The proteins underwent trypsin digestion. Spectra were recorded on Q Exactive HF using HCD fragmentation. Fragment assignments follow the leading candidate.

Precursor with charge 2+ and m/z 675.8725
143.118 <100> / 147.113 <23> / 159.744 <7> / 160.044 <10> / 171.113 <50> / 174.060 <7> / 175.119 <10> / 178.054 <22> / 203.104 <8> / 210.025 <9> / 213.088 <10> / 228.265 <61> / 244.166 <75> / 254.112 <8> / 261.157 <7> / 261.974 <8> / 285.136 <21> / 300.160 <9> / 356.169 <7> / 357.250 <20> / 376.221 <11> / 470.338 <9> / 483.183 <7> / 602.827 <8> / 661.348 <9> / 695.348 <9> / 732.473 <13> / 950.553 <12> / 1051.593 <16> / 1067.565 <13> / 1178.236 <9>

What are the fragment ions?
{"y1": 147.113, "y2": 244.166, "y3": 357.250, "y4": 470.338, "y6": 732.473, "y8": 950.553, "y9": 1051.593, "b2": 171.113, "b3": 300.160, "a2": 143.118}

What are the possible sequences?
GLETSMYVLLPK (99%)